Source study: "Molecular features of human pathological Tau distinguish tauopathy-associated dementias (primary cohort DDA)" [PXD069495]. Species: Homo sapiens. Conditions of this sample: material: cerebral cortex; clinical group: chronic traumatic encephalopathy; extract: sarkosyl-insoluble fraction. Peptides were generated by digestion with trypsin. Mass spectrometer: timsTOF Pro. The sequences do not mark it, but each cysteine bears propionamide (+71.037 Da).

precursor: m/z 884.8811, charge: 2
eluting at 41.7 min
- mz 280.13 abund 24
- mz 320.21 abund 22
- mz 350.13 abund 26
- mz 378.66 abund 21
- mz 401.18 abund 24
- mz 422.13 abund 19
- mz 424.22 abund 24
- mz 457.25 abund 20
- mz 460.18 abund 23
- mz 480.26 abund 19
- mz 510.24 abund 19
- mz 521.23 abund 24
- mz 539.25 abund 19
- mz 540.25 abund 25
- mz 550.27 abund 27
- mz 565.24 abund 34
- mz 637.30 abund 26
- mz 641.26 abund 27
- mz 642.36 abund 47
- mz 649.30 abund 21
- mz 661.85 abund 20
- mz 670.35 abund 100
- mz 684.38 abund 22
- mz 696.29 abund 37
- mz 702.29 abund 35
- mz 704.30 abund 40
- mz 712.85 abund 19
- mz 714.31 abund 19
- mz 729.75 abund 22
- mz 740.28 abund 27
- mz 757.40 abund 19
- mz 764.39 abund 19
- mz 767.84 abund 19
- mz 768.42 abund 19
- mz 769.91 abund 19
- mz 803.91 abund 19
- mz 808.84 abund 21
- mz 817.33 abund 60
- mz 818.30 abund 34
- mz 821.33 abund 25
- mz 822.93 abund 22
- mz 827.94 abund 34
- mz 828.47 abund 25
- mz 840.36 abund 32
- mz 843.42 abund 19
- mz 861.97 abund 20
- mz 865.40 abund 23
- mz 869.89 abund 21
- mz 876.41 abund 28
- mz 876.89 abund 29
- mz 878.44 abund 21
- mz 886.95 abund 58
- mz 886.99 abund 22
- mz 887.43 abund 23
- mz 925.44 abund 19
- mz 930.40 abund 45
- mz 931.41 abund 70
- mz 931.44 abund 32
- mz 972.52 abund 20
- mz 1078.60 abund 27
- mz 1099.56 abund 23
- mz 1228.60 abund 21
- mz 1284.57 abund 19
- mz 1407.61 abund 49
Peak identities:
460.18  b4-H2O
565.24  y4
637.30  y10-H2O 2+
702.29  y5
740.28  b6
767.84  y12 2+
817.33  y6
821.33  b7-H2O
930.40  y7
Sequence: YAQDDFVLDHSECR
Estimated probability: 0.90
Mods: only the fixed ones
Precursor error: -2.6 ppm
Explained intensity: 16%
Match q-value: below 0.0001
Protein match: Serine/threonine-protein kinase DCLK2 (DCLK2, Q8N568)
Protein's organism: Homo sapiens
Neutral mass: 1767.748 Da
Order taken from the database: Y1-A2, Q3-F6, S11-R14